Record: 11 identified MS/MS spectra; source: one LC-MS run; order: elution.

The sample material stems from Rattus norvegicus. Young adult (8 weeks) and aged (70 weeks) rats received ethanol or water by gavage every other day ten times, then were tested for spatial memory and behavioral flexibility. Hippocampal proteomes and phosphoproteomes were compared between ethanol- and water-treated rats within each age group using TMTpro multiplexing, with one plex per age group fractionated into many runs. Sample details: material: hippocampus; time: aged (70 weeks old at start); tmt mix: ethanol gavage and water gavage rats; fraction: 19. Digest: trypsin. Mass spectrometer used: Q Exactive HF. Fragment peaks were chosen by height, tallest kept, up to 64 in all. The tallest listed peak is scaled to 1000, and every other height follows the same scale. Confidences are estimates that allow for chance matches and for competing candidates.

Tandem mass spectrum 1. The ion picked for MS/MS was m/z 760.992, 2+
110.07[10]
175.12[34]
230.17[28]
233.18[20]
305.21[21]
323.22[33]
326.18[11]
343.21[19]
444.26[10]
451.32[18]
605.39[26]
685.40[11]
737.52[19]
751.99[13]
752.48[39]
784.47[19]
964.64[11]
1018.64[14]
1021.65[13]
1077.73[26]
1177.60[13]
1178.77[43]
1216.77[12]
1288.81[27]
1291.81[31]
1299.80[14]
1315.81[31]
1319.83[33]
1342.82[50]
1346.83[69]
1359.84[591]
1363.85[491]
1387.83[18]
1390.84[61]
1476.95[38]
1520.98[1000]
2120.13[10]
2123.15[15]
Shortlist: {"(tmtpro)-K(tmtpro)VQLTPAR": "90%"}
Annotated peaks:
- 175.12: y1+
- 305.21: tag ion
- 326.18: y3-NH3+
- 343.21: y3+
- 444.26: y4+
- 685.40: y6+
- 737.52: b1+
- 751.99: prec-H2O++
- 752.48: prec-NH3++
- 784.47: y7+
- 964.64: b3+
- 1077.73: b4+
- 1178.77: b5+
- 1520.98: prec+

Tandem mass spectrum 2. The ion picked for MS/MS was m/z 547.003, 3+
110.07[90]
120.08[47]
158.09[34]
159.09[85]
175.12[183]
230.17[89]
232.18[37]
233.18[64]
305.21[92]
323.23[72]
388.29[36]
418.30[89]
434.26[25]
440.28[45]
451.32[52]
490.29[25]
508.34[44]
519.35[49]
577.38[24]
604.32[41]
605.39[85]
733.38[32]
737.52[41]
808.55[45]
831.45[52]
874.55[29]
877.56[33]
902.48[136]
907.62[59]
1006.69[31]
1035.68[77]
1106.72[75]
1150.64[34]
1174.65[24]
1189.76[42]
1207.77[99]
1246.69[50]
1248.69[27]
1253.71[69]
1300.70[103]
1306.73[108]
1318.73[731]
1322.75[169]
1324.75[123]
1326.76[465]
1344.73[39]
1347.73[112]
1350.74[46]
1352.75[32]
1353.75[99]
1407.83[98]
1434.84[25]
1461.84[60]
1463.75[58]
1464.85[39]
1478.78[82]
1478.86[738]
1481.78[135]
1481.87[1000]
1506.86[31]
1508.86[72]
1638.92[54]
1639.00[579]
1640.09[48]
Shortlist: {"(tmtpro)-K(tmtpro)AVQATWAR": "90%"}
Annotated peaks:
- 158.09: y1-NH3+
- 159.09: W immonium
- 175.12: y1+
- 305.21: tag ion
- 604.32: y5+
- 737.52: b1+
- 808.55: b2+
- 831.45: y7+
- 902.48: y8+
- 907.62: b3+
- 1035.68: b4+
- 1106.72: b5+
- 1189.76: b6-H2O+
- 1207.77: b6+
- 1639.00: prec+

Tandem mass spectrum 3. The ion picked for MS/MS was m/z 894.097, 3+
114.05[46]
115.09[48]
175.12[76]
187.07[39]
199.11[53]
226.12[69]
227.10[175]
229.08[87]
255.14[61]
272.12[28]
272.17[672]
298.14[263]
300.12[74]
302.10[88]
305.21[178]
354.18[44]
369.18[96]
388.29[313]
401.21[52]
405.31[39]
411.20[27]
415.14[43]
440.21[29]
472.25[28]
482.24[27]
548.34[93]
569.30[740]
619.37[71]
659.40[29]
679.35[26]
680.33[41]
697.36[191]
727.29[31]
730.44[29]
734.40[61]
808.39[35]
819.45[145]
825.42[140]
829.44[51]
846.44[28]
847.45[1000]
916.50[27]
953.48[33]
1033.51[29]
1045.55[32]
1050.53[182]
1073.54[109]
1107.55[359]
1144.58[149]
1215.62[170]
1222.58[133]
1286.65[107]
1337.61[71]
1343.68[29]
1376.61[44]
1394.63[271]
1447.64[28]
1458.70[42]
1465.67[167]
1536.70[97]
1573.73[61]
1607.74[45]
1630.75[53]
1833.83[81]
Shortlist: {"(ac)-ADADK(tmtpro)PEAAAGDDGPQQQPAEPR": "99%"}
Annotated peaks:
- 114.05: b1+
- 175.12: y1+
- 187.07: internal-DA
- 199.11: internal-PE-CO
- 226.12: internal-PQ
- 227.10: internal-PE
- 229.08: b2+
- 255.14: y2-NH3+
- 272.12: a3+
- 272.17: y2+
- 298.14: internal-PEA
- 300.12: b3+
- 302.10: internal-DAD
- 305.21: tag ion
- 354.18: internal-PQQ
- 369.18: internal-PEAA
- 401.21: y3+
- 411.20: internal-GPQQ
- 415.14: b4+
- 440.21: internal-PEAAA
- 472.25: y4+
- 482.24: internal-PQQQ
- 548.34: internal-DK(tmtpro)
- 569.30: y5+
- 619.37: internal-ADK(tmtpro)
- 659.40: internal-K(tmtpro)PE
- 679.35: y6-H2O+
- 680.33: y6-NH3+
- 697.36: y6+
- 730.44: internal-K(tmtpro)PEA
- 734.40: internal-DADK(tmtpro)
- 808.39: y7-NH3+
- 819.45: a5+
- 825.42: y7+
- 829.44: b5-H2O+
- 847.45: b5+
- 953.48: y8+
- 1033.51: y9-NH3+
- 1045.55: a7+
- 1050.53: y9+
- 1073.54: b7+
- 1107.55: y10+
- 1144.58: b8+
- 1215.62: b9+
- 1222.58: y11+
- 1286.65: b10+
- 1337.61: y12+
- 1343.68: b11+
- 1376.61: y13-H2O+
- 1394.63: y13+
- 1447.64: y14-H2O+
- 1458.70: b12+
- 1465.67: y14+
- 1536.70: y15+
- 1573.73: b13+
- 1607.74: y16+
- 1630.75: b14+
- 1833.83: y18+

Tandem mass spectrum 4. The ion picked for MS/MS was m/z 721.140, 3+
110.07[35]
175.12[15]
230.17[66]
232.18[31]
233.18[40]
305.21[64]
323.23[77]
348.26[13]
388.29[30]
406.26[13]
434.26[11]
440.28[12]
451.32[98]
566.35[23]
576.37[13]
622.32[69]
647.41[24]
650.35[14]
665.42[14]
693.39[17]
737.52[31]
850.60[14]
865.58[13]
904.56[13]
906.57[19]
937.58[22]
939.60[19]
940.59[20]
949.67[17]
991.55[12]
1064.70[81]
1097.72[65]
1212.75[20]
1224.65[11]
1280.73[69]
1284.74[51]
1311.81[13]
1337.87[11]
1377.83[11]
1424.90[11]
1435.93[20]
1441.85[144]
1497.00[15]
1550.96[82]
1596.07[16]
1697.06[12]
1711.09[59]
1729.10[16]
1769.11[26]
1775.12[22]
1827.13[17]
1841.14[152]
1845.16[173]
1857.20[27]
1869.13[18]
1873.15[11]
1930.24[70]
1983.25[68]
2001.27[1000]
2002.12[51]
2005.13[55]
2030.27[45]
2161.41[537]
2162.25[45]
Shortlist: {"(tmtpro)-K(tmtpro)LVDK(tmtpro)VDK(tmtpro)": "90%"}
Annotated peaks:
- 305.21: tag ion
- 451.32: y1+
- 566.35: y2+
- 647.41: y3-H2O+
- 665.42: y3+
- 737.52: b1+
- 850.60: b2+
- 949.67: b3+
- 1064.70: b4+
- 1097.72: y4+
- 1212.75: y5+
- 1311.81: y6+
- 1424.90: y7+
- 1497.00: b5+
- 1596.07: b6+
- 1711.09: b7+
- 2161.41: prec+

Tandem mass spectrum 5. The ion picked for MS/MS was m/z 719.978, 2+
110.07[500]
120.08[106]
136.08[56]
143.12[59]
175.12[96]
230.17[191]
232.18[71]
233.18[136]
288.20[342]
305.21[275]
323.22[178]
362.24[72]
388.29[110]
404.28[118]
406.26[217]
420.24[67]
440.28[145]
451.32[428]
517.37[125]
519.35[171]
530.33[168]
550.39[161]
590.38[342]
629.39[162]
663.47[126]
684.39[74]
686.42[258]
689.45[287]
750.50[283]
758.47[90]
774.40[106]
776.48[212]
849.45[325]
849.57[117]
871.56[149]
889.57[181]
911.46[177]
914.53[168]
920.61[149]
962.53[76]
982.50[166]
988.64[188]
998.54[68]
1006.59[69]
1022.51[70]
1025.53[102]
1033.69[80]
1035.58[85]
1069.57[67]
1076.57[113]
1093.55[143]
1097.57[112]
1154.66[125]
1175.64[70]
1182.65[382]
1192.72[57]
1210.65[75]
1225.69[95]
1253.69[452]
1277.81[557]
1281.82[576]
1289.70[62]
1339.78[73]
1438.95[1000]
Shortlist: {"(tmtpro)-TIAVSLVK(tmtpro)": "99%"}
Annotated peaks:
- 305.21: tag ion
- 406.26: b1+
- 451.32: y1+
- 519.35: b2+
- 550.39: y2+
- 590.38: b3+
- 663.47: y3+
- 689.45: b4+
- 750.50: y4+
- 758.47: b5-H2O+
- 776.48: b5+
- 849.57: y5+
- 871.56: b6-H2O+
- 889.57: b6+
- 920.61: y6+
- 988.64: b7+
- 1033.69: y7+
- 1438.95: prec+

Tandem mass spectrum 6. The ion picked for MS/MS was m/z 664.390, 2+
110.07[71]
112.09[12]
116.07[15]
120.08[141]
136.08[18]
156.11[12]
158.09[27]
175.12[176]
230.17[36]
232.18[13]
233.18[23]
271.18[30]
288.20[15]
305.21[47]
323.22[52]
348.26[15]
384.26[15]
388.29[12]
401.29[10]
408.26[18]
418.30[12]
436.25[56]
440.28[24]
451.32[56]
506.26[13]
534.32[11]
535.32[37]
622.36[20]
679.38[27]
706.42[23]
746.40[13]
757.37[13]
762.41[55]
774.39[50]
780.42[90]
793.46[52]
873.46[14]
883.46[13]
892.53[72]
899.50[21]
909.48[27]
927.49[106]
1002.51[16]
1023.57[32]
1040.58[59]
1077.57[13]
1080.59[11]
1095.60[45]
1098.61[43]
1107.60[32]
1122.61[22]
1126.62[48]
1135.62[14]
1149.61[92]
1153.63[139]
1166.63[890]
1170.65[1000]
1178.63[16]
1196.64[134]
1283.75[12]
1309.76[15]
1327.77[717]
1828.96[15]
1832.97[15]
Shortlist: {"(tmtpro)-MVSGTFLLR": "99%"}
Annotated peaks:
- 112.09: R-NH3 immonium
- 120.08: F immonium
- 158.09: y1-NH3+
- 175.12: y1+
- 271.18: y2-NH3+
- 288.20: y2+
- 305.21: tag ion
- 384.26: y3-NH3+
- 401.29: y3+
- 408.26: a1+
- 436.25: b1+
- 535.32: b2+
- 622.36: b3+
- 679.38: b4+
- 706.42: y6+
- 762.41: b5-H2O+
- 780.42: b5+
- 793.46: y7+
- 892.53: y8+
- 899.50: a6+
- 909.48: b6-H2O+
- 927.49: b6+
- 1040.58: b7+
- 1327.77: prec+

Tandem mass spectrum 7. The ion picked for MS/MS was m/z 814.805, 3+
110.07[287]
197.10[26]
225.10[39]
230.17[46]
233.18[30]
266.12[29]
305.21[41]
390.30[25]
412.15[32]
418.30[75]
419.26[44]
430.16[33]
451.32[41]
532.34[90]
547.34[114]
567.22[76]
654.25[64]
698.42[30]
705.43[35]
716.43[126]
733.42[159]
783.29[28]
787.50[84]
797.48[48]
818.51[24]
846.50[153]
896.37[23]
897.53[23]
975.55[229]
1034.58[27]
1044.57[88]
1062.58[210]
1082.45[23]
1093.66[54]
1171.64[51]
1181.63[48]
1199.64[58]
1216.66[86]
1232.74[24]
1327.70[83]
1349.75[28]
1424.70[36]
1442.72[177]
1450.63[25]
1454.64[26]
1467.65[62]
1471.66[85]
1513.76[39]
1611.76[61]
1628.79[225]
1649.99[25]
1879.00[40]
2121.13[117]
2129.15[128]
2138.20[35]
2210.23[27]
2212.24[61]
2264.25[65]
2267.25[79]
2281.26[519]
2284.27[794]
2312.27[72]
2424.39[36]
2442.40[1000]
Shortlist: {"(tmtpro)-SQC(cam)LSTLVRPVFGELK(tmtpro)": "90%"}
Annotated peaks:
- 305.21: tag ion
- 451.32: y1+
- 897.53: y5+
- 1093.66: y7+
- 1232.74: y8-NH3+
- 1349.75: b9+
- 1649.99: y12+
- 1879.00: b14+
- 2442.40: prec+

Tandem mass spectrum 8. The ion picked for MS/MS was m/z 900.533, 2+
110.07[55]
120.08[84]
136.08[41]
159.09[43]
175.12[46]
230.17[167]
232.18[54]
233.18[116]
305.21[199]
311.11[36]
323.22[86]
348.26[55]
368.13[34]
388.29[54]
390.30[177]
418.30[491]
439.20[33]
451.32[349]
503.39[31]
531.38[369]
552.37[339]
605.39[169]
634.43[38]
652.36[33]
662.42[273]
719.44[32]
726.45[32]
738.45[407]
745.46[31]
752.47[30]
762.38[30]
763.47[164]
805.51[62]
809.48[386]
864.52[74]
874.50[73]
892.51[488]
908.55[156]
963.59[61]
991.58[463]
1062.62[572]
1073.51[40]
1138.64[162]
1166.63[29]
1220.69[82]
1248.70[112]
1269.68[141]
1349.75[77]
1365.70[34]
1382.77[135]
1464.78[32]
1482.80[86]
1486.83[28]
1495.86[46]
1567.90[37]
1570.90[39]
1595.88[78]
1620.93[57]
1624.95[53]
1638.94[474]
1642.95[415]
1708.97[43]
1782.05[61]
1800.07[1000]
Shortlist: {"(tmtpro)-LLMTEVAWTK(tmtpro)": "99%"}
Annotated peaks:
- 159.09: W immonium
- 305.21: tag ion
- 390.30: a1+
- 418.30: b1+
- 451.32: y1+
- 503.39: a2+
- 531.38: b2+
- 552.37: y2+
- 634.43: a3+
- 662.42: b3+
- 738.45: y3+
- 745.46: b4-H2O+
- 763.47: b4+
- 809.48: y4+
- 864.52: a5+
- 874.50: b5-H2O+
- 892.51: b5+
- 908.55: y5+
- 963.59: a6+
- 991.58: b6+
- 1062.62: b7+
- 1138.64: y7+
- 1248.70: b8+
- 1269.68: y8+
- 1349.75: b9+
- 1382.77: y9+
- 1800.07: prec+

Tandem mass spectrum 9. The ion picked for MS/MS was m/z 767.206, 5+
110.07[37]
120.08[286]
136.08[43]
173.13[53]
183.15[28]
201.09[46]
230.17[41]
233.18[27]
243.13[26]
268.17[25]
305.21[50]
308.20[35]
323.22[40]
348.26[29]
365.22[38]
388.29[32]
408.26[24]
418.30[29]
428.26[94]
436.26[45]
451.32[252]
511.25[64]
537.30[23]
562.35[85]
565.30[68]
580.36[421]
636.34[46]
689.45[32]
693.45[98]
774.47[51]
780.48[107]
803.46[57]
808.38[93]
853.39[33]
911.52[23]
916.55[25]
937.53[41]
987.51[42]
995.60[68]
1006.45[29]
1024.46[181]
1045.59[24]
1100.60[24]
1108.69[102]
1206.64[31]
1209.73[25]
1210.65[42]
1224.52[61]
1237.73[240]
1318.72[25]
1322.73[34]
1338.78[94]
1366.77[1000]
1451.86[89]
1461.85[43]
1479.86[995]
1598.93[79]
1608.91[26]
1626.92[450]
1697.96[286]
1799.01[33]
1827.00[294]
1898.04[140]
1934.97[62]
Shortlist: {"(tmtpro)-K(tmtpro)EELEELFAEAPPLGAEAGDTDMSIEK(tmtpro)": "99%"}
Annotated peaks:
- 120.08: F immonium
- 201.09: internal-AE
- 243.13: internal-EL
- 268.17: internal-PLG
- 305.21: tag ion
- 308.20: internal-PPL
- 365.22: internal-PPLG
- 436.26: internal-PPLGA
- 451.32: y1+
- 562.35: y2-H2O+
- 565.30: internal-PPLGAE
- 580.36: y2+
- 693.45: y3+
- 780.48: y4+
- 911.52: y5+
- 995.60: b3+
- 1108.69: b4+
- 1209.73: a5+
- 1237.73: b5+
- 1338.78: a6+
- 1366.77: b6+
- 1451.86: a7+
- 1461.85: b7-H2O+
- 1479.86: b7+
- 1598.93: a8+
- 1608.91: b8-H2O+
- 1626.92: b8+
- 1697.96: b9+
- 1799.01: a10+
- 1827.00: b10+
- 1898.04: b11+
- 1934.97: y16+

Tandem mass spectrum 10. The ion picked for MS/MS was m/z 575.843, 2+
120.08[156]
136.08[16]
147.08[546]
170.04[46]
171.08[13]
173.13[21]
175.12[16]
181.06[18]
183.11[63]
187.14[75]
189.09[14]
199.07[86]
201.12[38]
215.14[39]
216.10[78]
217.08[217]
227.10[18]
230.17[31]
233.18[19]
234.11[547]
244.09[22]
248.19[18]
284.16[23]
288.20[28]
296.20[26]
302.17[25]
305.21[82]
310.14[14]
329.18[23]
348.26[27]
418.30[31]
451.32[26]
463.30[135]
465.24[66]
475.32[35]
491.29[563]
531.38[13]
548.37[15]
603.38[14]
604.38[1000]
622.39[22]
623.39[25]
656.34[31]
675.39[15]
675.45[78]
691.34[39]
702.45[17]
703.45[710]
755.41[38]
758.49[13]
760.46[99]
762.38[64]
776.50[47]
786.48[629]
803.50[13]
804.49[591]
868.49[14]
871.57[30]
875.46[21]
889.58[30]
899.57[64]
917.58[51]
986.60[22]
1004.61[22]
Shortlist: {"(tmtpro)-WLVTLSQ": "99%"}
Annotated peaks:
- 147.08: y1+
- 173.13: internal-VT-CO
- 183.11: internal-VT-H2O
- 187.14: internal-TL-CO
- 201.12: internal-VT
- 215.14: internal-TL
- 216.10: y2-H2O+
- 217.08: y2-NH3+
- 234.11: y2+
- 284.16: internal-TLS-H2O
- 302.17: internal-TLS
- 305.21: tag ion
- 329.18: y3-H2O+
- 463.30: a1+
- 491.29: b1+
- 604.38: b2+
- 675.45: a3+
- 703.45: b3+
- 776.50: a4+
- 786.48: b4-H2O+
- 804.49: b4+
- 889.58: a5+
- 899.57: b5-H2O+
- 917.58: b5+
- 986.60: b6-H2O+
- 1004.61: b6+

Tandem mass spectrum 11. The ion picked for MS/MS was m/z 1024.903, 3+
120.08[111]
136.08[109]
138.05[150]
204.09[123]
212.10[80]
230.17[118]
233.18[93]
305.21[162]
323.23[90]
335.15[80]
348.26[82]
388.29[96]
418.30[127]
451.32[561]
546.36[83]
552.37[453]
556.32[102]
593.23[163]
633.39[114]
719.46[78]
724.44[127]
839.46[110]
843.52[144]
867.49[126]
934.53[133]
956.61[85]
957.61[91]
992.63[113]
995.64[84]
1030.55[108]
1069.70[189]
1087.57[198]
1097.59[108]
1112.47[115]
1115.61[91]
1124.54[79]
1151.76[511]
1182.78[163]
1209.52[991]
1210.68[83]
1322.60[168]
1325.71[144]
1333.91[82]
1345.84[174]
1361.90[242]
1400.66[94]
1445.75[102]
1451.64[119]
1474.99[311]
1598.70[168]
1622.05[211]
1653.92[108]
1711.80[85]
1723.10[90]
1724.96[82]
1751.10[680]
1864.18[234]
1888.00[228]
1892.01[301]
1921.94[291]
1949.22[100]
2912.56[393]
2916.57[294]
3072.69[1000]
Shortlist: {"(tmtpro)-TLSLK(tmtpro)PLLFEIPGFLSDEEC(cam)R": "95%"}
Annotated peaks:
- 120.08: F immonium
- 305.21: tag ion
- 335.15: y2+
- 593.23: y4+
- 719.46: b4+
- 1112.47: y9+
- 1151.76: b5+
- 1209.52: y10+
- 1322.60: y11+
- 1325.71: y20-NH3++
- 1333.91: a7+
- 1361.90: b7+
- 1451.64: y12+
- 1474.99: b8+
- 1622.05: b9+
- 1711.80: y14+
- 1723.10: a10+
- 1751.10: b10+
- 1864.18: b11+
- 1921.94: y16+
- 3072.69: prec+